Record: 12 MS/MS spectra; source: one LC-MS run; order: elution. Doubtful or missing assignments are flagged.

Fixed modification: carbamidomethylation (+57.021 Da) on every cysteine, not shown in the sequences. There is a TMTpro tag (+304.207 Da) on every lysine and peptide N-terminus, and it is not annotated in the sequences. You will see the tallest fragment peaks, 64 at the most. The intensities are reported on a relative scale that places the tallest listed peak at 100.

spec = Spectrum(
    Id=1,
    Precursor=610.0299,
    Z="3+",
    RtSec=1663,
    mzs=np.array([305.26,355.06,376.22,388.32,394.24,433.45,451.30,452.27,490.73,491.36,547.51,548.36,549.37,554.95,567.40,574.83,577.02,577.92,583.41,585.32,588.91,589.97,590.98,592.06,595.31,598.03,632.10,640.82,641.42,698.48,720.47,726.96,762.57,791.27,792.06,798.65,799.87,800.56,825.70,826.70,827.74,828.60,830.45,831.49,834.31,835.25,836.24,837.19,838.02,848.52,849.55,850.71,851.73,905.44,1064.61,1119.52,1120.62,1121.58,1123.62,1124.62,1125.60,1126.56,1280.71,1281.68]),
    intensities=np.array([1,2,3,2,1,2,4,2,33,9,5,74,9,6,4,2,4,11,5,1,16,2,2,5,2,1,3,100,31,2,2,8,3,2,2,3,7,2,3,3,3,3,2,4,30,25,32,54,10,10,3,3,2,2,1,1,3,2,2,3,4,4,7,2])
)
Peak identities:
451.30,y1 +K
548.36,y2 +P
720.47,y4 +GD
848.52,y5 +Q
726.96,y8(2+) +GKN[+0.9840]
376.22,b1 +A
490.73,b4(2+) +GKN[+0.9840]
554.95,b5(2+) +Q
583.41,b6(2+) +G
1280.71,b7 +D
640.82,b7(2+)
831.49,y5-NH3
549.37,y2 M+1
849.55,y5 M+1
1281.68,b7 M+1
ID: AGKN[+0.9840]QGDPK
Assignment confidence: high, 98%
Calculated monoisotopic mass: 1827.0672 Da; Error: +0.4 ppm; Explained intensity: 46%; Bond coverage: 6 of 8; Protein match: Nucleolin (NCL, P19338); Protein's organism: Homo sapiens; Measured neutral mass: 1827.068 Da

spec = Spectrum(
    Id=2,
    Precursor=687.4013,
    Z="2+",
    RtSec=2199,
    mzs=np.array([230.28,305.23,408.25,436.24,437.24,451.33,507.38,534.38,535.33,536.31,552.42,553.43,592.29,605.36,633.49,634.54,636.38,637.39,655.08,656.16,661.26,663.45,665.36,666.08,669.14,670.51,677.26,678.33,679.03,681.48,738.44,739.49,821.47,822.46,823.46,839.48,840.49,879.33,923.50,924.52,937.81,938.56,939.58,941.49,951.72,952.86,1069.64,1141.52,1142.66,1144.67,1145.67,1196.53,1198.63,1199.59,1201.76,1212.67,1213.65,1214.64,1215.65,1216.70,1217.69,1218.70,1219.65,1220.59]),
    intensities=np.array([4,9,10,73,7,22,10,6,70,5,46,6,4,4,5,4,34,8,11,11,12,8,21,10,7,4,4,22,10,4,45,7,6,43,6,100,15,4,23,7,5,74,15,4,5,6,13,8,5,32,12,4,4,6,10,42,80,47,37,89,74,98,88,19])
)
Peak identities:
451.33,y1 +K
552.42,y2 +T
681.48,y3 +E
738.44,y4 +G
839.48,y5 +T
938.56,y6 +V
436.24,b1 +M
535.33,b2 +V
636.38,b3 +T
822.46,b5 +GE
923.50,b6 +T
534.38,y2-H2O
663.45,y3-H2O
821.47,y5-H2O
408.25,a1
507.38,a2
665.36,a4
678.33,p-H2O(2+)
437.24,b1 M+1
536.31,b2 M+1
553.43,y2 M+1
637.39,b3 M+1
739.49,y4 M+1
823.46,b5 M+1
840.49,y5 M+1
924.52,b6 M+1
939.58,y6 M+1
ID: MVTGETK
Assignment confidence: high, 99%
Calculated monoisotopic mass: 1372.7881 Da; Error: -0.1 ppm; Explained intensity: 47%; Bond coverage: 6 of 6; Protein match: Synaptic vesicle membrane protein VAT-1 homolog-like (VAT1L, Q9HCJ6); Protein's organism: Homo sapiens; Measured neutral mass: 1372.788 Da

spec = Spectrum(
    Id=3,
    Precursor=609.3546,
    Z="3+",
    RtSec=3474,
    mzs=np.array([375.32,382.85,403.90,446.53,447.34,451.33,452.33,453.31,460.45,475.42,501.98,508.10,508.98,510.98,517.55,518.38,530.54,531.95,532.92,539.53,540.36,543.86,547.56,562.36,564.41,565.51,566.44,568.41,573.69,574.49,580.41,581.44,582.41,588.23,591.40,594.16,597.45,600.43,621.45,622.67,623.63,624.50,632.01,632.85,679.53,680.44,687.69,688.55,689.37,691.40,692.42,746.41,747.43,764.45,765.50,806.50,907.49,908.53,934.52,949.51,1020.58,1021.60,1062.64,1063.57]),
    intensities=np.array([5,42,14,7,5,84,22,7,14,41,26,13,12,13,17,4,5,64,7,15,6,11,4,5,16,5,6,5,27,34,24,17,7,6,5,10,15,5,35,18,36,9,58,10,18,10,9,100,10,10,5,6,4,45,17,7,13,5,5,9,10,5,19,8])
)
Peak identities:
451.33,y1 +K
564.41,y2 +L
621.45,y3 +G
375.32,y4(2+) +Q
460.45,y6(2+) +LG
568.41,y8(2+) +N[+0.9840]T
562.36,b3 +GSL
691.40,b4 +E
907.49,b6 +N[+0.9840]T
539.53,b8(2+) +LG
632.01,b10(2+) +QG
688.55,b11(2+) +L
679.53,b11-H2O(2+)
403.90,y5(2+) or b5(2+)
501.98,b7-H2O(2+) or y7-H2O(2+)
510.98,y7(2+) or b7(2+)
1020.58,b7 or y7
452.33,y1 M+1
565.51,y2 M+1
692.42,b4 M+1
908.53,b6 M+1
ID: GSLEN[+0.9840]TLGQGLK
Assignment confidence: fairly high, 90%
Calculated monoisotopic mass: 1825.0442 Da; Error: -1.2 ppm; Explained intensity: 43%; Bond coverage: 7 of 11; Protein match: Peripherin-2 (PRPH2, P23942); Protein's organism: Homo sapiens; Measured neutral mass: 1825.042 Da

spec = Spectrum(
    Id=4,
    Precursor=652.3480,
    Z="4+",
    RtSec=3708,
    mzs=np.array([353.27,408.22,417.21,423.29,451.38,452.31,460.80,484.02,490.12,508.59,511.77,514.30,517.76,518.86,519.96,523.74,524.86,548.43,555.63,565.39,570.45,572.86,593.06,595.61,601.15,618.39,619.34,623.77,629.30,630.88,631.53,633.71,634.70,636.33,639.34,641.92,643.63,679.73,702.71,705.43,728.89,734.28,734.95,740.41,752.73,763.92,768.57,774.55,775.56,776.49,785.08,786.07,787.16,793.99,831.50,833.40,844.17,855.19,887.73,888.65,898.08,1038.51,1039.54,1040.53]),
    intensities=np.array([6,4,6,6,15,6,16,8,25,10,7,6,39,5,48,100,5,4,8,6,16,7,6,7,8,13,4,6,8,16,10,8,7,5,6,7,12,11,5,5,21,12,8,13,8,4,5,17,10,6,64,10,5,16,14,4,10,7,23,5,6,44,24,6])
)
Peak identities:
423.29,y4
1038.51,y9
519.96,y9(2+)
844.17,y12(2+) +DKT
887.73,y13(2+) +S
490.12,b2 +QG
618.39,b4 +GA
705.43,b5 +S
734.28,b9(2+)
785.08,b10(2+) +T
898.08,b12(2+) +PE
774.55,b16(3+)
570.45,y5 or y10(2+)
619.34,b4 M+1
1039.54,y9 M+1
ID: QGGASQSDKTPEELFHPLG
Assignment confidence: high, 99%
Calculated monoisotopic mass: 2605.3633 Da; Error: -0.2 ppm; Explained intensity: 38%; Bond coverage: 10 of 18; Protein match: Solute carrier family 2, facilitated glucose transporter member 1 (SLC2A1, P11166); Protein's organism: Homo sapiens; Measured neutral mass: 2605.363 Da

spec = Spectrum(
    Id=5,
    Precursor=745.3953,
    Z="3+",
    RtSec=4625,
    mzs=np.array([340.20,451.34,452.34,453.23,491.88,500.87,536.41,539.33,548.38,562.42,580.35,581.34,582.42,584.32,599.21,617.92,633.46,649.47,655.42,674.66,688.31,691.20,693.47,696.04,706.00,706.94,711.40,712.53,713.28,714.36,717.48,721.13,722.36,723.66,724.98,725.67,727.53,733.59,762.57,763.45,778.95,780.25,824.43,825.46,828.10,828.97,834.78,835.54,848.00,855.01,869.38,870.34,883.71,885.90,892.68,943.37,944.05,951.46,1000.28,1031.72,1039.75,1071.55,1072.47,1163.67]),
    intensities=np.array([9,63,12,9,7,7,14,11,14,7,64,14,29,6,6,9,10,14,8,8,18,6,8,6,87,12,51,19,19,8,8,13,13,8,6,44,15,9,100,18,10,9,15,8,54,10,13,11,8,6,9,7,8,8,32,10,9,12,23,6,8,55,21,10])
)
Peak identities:
451.34,y1 +K
580.35,y2 +E
711.40,y3 +M
824.43,y4 +L
1163.67,y7 +PEI
582.42,y7(2+)
617.92,y8(2+) +A
869.38,b6
500.87,b7(2+) +M
1071.55,b8 +A
536.41,b8(2+)
706.00,b11(2+) +PEI
762.57,b12(2+) +L
828.10,b13(2+) +M
892.68,b14(2+) +E
562.42,y2-H2O
693.47,y3-H2O
688.31,b5-H2O
491.88,b7-H2O(2+)
649.47,b10(2+) or b4
452.34,y1 M+1
581.34,y2 M+1
712.53,y3 M+1
825.46,y4 M+1
1072.47,b8 M+1
ID: AGTN[+0.9840]GYMAPEILMEK
Assignment confidence: medium, 75%
Measured neutral mass: 2233.164 Da

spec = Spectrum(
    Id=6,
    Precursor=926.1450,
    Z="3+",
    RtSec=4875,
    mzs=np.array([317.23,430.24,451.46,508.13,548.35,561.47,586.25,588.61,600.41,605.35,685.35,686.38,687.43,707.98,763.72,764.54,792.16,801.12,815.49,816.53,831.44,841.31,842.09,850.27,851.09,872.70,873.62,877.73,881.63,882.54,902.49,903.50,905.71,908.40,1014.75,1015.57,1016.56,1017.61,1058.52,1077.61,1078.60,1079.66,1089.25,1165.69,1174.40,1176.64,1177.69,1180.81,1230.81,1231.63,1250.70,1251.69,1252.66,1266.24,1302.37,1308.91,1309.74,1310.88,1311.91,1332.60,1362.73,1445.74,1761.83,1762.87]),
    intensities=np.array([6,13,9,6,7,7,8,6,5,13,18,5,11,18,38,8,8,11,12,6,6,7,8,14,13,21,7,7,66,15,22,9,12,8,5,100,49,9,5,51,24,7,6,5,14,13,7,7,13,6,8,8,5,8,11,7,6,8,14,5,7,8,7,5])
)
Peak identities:
317.23,y3 +AAR
430.24,y4 +I
600.41,y6 +GI
687.43,y7 +S
815.49,y8 +Q
1077.61,y10 +N[+0.9840]F
1176.64,y11 +V
1362.73,y13 +GE
1761.83,y17
881.63,y17(2+)
605.35,b2 +WN
831.44,b4 +PE
902.49,b5 +A
1015.57,b6 +L
707.98,b10(2+)
801.12,b12(2+) +GE
850.27,b13(2+) +V
1089.25,b17(2+)
1174.40,b19(2+) +GI
1230.81,b20(2+) +I
1266.24,b21(2+) +A
1445.74,y14-H2O
872.70,y17-H2O(2+)
685.35,b3-NH3
792.16,b12-H2O(2+)
686.38,b3-NH3 M+1
816.53,y8 M+1
903.50,b5 M+1
1016.56,b6 M+1
1078.60,y10 M+1
1177.69,y11 M+1
1762.87,y17 M+1
ID: WNPEALPSNTGEVN[+0.9840]FQSGIIAAR
Assignment confidence: medium, 80%
Lower-ranked matches: WNPEALPSNTGEVNFQ[+0.9840]SGIIAAR, very low, 15%
Too few site-determining ions to place the modification firmly.
Protein match: Glycogen debranching enzyme (AGL, P35573); Protein's organism: Homo sapiens; Measured neutral mass: 2775.413 Da

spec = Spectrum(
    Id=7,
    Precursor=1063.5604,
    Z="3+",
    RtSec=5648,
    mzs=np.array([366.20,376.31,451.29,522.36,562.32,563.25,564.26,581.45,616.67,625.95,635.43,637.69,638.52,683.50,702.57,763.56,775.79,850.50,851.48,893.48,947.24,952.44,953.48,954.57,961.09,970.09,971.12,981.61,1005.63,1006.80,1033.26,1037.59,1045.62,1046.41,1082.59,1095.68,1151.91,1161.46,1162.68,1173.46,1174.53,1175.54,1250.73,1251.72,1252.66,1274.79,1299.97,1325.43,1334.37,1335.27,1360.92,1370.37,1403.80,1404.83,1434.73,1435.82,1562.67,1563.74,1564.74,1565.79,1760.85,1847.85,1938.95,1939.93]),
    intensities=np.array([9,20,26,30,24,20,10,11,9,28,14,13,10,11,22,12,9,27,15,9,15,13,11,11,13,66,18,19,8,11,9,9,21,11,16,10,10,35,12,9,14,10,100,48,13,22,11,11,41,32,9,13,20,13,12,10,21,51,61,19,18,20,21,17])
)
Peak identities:
451.29,y1 +K
522.36,y2 +A
635.43,y3 +I
763.56,y4 +Q
850.50,y5 +S
981.61,y6 +M
1082.59,y7 +T
1250.73,y9 +PA
625.95,y9(2+)
893.48,y14(2+)
376.31,b1 +A
683.50,b4 +PPI
581.45,b8(2+)
1274.79,b9 +L
1403.80,b10 +E
702.57,b10(2+)
1938.95,b15
970.09,b15(2+)
1334.37,b22(2+)
1005.63,y16-H2O(2+)
961.09,b15-H2O(2+)
1095.68,b18-H2O(2+)
1360.92,b23-H2O(2+)
1161.46,b19-H2O(2+) or b8
851.48,y5 M+1
1251.72,y9 M+1
1404.83,b10 M+1
1939.93,b15 M+1
ID: APPIYTDVLEFDDGTPATMSQIAK
Assignment confidence: high, 99%
Calculated monoisotopic mass: 3187.6608 Da; Error: -0.5 ppm; Explained intensity: 54%; Bond coverage: 13 of 23; Protein match: Cytochrome c1, heme protein, mitochondrial (CYC1, P08574); Protein's organism: Homo sapiens; Measured neutral mass: 3187.659 Da

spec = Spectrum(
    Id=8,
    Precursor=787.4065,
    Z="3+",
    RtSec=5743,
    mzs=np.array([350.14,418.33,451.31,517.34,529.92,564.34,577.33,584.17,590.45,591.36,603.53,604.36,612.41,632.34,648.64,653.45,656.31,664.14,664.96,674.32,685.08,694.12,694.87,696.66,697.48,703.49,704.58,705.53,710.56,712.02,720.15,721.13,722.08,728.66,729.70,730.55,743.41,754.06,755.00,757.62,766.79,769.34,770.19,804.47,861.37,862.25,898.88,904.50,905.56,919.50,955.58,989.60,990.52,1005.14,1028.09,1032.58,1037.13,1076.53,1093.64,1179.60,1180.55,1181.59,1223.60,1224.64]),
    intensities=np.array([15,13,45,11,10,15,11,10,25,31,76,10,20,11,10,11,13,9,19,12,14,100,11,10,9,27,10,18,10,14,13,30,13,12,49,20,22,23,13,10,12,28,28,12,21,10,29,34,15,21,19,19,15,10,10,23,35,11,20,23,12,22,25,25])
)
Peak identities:
451.31,y3 +YIR
564.34,y4 +L
904.50,y7 +NPE
1032.58,y8 +Q
1179.60,y9 +F
590.45,y9(2+)
664.14,y10(2+) +F
721.13,y11(2+) +N[+0.9840]
418.33,b1 +L
632.34,b3 +DV
703.49,b4 +A
804.47,b5 +T
919.50,b6 +D
1181.59,b8 +N[+0.9840]F
591.36,b8(2+)
664.96,b9(2+) +F
898.88,b13(2+)
955.58,b14(2+) +L
1037.13,b15(2+) +Y
1093.64,b16(2+) +I
704.58,b4 M+1
905.56,y7 M+1
1180.55,y9 M+1
ID: LDVATDN[+0.9840]FFQNPELYIR
Assignment confidence: fairly high, 85%
Calculated monoisotopic mass: 2359.2021 Da; Error: -1.9 ppm; Explained intensity: 39%; Bond coverage: 13 of 16; Protein match: DCN1-like protein 1 (DCUN1D1, Q96GG9); Protein's organism: Homo sapiens; Measured neutral mass: 2359.198 Da

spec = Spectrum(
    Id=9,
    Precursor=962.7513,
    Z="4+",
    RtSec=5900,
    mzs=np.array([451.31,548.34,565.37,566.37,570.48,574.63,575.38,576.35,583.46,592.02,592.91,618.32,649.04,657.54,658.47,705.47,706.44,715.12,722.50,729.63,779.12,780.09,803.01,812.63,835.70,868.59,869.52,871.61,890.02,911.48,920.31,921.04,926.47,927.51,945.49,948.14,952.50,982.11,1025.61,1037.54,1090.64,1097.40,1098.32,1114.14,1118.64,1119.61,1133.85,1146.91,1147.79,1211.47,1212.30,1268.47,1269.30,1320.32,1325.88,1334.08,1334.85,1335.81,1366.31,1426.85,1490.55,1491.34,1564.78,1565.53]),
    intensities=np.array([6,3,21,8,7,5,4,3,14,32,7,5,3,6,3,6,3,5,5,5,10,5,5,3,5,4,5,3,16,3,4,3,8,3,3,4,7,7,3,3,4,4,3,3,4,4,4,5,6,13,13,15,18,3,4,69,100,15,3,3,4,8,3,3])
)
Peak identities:
451.31,y1 +K
565.37,y2 +N
722.50,y3 +R[+0.9840]
869.52,y4 +F
592.02,y7(2+) +PSE
1118.64,b8
1211.47,b19(2+)
1268.47,b20(2+) +N
1334.08,b21(2+) +M
548.34,y2-NH3
779.12,y10(2+) or b12(2+)
566.37,y2 M+1
ID: ALLEGESNPEIVIWAEHVENMPSEFR[+0.9840]NK
Assignment confidence: very low, 25%
Lower-ranked matches: ALLEGESNPEIVIWAEHVENMPSEFRN[+0.9840]K, very low, 15%
Too few site-determining ions to place the modification firmly.
Measured neutral mass: 3846.976 Da

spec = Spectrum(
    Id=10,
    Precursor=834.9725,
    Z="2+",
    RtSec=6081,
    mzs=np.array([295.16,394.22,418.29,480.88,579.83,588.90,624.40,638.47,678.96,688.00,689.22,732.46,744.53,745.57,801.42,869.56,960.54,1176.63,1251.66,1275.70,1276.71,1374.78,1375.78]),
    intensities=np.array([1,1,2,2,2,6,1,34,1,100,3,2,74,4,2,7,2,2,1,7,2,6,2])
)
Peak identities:
295.16,y2 +LY
394.22,y3 +V
1251.66,y11
418.29,b1 +I
960.54,b6
1176.63,b8 +TD
1275.70,b9 +V
1374.78,b10 +V
1276.71,b9 M+1
1375.78,b10 M+1
ID: ISVDQITDVVLY
Assignment confidence: fairly high, 90%
Calculated monoisotopic mass: 1667.9306 Da; Error: -0.1 ppm; Explained intensity: 10%; Bond coverage: 5 of 11; Protein match: Arrestin-C (ARR3, P36575); Protein's organism: Homo sapiens; Measured neutral mass: 1667.930 Da

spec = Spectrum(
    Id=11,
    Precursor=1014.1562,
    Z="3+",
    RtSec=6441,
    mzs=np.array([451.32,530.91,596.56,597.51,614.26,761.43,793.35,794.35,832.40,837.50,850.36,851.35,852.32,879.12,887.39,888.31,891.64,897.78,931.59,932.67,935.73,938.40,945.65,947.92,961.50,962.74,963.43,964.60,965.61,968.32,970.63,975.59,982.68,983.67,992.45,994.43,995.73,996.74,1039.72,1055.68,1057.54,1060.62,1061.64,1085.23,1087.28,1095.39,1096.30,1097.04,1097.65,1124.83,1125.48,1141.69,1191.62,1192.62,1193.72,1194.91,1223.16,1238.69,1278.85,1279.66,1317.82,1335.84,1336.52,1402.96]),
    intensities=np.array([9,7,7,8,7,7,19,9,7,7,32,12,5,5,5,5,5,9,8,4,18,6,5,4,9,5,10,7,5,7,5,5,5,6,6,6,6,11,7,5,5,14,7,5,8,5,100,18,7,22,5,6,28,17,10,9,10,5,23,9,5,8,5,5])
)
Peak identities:
793.35,y7
850.36,y8 +G
963.43,y9 +I
1238.69,y11 +FQ
761.43,b5
961.50,b7 +AE
1060.62,b8 +V
1191.62,b9 +M
837.50,b13(2+)
975.59,b15(2+) +EF
1039.72,b16(2+) +Q
1096.30,b17(2+) +I
1124.83,b18(2+) +G
1317.82,b21(2+) +PCE
794.35,y7 M+1
851.35,y8 M+1
964.60,y9 M+1
1061.64,b8 M+1
1192.62,b9 M+1
ID: IAGTNAEVMPAQWEFQIGPCEGISM
Assignment confidence: fairly high, 90%
Calculated monoisotopic mass: 3039.4465 Da; Error: +0.1 ppm; Explained intensity: 50%; Bond coverage: 11 of 24; Protein match: Glutamine synthetase (GLUL, P15104); Protein's organism: Homo sapiens; Measured neutral mass: 3039.447 Da

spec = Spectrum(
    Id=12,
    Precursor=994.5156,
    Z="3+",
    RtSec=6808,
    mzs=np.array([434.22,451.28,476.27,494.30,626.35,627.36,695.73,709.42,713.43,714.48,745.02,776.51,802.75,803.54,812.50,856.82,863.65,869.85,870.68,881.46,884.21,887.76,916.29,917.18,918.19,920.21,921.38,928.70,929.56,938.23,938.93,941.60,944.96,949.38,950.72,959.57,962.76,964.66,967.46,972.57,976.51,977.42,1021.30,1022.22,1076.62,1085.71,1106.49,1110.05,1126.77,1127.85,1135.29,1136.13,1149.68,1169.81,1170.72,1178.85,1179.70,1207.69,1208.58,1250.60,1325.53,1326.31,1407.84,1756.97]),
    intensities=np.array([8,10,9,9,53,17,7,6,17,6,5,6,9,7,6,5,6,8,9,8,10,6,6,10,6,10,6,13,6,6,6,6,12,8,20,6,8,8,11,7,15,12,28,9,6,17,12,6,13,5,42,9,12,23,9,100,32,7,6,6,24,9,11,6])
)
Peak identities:
626.35,y6
713.43,y7 +S
812.50,y8 +V
941.60,y9 +E
434.22,b1 +E
1106.49,b7
1207.69,b8 +T
1407.84,b10 +SL
1756.97,b13 +DSF
964.66,b15(2+) +GN
1021.30,b16(2+) +L
1085.71,b17(2+) +E
1135.29,b18(2+) +V
1178.85,b19(2+) +S
1325.53,b22(2+) +PPV
869.85,b13-H2O(2+)
1076.62,b17-H2O(2+)
1169.81,b19-H2O(2+)
627.36,y6 M+1
714.48,y7 M+1
1208.58,b8 M+1
ID: EPLFESVTSLDSFGNLEVSPPVTVN
Assignment confidence: fairly high, 90%
Calculated monoisotopic mass: 2980.5242 Da; Error: +0.3 ppm; Explained intensity: 52%; Bond coverage: 11 of 24; Protein match: Protein-arginine deiminase type-2 (PADI2, Q9Y2J8); Protein's organism: Homo sapiens; Measured neutral mass: 2980.525 Da

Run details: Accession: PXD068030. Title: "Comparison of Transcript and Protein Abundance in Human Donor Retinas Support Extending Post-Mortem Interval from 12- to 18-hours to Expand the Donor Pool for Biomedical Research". In terms of species, the sample is from Homo sapiens. The study tested whether extending the post-mortem interval from 12 to 18 hours changes transcript and protein abundance in human donor retinas. Paired eyes from 7 donors were used: the right eye retina was preserved at 12 hours and the left eye at 18 hours. Proteins were measured by TMTpro 16-plex quantitative proteomics, with all samples in one multiplex split into high-pH fractions. Retina punches were lysed in SDS/TEAB by bead beating and sonication, then S-Trap trypsin digested and TMTpro 16-plex labelled. The mixture was split into 20 online high-pH fractions, then run on low-pH 140-min RP LC on an Orbitrap Eclipse with SPS-MS3. The sample: material: retina (macular punch inferior to fovea); mixed in multiplex: post-mortem interval 12 h and 18 h, 7 donors; fraction: high pH fraction 26% acetonitrile. The peptides result from digestion with trypsin. Run on Orbitrap Eclipse, fragmented with CID. Expect fragment mass errors of up to 0.5 m/z.